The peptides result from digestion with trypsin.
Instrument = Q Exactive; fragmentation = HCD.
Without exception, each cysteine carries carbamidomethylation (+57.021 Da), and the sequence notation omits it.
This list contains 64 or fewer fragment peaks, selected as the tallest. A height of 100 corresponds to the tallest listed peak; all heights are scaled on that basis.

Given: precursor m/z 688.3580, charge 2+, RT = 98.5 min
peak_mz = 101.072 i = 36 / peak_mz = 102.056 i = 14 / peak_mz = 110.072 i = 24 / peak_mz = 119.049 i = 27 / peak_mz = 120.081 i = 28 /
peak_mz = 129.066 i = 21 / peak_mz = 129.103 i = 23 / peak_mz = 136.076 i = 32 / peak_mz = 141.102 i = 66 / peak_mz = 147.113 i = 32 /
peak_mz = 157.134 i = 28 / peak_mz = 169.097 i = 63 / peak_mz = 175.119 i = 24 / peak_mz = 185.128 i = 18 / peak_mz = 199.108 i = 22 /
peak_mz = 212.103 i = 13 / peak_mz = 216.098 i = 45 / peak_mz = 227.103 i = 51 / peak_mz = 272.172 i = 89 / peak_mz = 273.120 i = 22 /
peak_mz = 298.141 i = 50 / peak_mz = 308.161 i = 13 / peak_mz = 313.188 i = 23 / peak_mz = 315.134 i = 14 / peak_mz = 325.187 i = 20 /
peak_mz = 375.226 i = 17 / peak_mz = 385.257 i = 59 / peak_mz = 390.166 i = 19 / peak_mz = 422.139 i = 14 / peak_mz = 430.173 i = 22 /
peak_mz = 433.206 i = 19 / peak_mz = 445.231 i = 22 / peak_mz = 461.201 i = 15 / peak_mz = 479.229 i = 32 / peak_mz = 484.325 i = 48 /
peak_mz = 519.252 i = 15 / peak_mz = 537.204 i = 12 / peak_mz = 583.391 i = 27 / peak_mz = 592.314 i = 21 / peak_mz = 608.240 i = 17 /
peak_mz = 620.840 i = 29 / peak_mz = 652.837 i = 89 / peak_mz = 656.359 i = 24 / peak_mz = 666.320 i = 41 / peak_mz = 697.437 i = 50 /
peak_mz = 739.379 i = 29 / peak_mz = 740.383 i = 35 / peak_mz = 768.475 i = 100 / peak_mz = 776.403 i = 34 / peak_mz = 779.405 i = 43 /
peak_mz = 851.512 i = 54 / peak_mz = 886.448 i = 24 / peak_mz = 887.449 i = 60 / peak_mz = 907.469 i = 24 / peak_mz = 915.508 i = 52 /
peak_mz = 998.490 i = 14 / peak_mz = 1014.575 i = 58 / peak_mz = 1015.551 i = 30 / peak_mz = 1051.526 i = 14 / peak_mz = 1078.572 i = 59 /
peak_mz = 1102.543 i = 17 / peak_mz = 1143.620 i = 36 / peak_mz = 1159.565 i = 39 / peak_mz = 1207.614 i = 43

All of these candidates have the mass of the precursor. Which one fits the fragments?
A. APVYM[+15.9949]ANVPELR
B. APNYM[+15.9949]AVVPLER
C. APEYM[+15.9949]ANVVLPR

C - APEYM[+15.9949]ANVVLPR.

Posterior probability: 99%
Ion assignments: 175.12 [y1]; 272.17 [y2]; 385.26 [y3]; 484.33 [y4]; 583.39 [y5]; 697.44 [y6]; 768.48 [y7]; 915.51 [y8]; 1078.57 [y9]; 1207.61 [y10]; 652.84 [y11(2+)]; 169.10 [b2]; 298.14 [b3]; 461.20 [b4]; 608.24 [b5]; 851.51 [y8-CH4SO]; 1014.58 [y9-CH4SO]; 1143.62 [y10-CH4SO]; 620.84 [y11-CH4SO(2+)]; 141.10 [a2]; 433.21 [a4]; 656.36 [precursor-CH4SO(2+)]; 199.11 [int. PE-CO]; 227.10 [int. PE]; 313.19 [int. NVV]; 390.17 [int. PEY]; 537.20 [int. PEYM[+15.9949]]; 102.06 [Imm-E]; 136.08 [Imm-Y]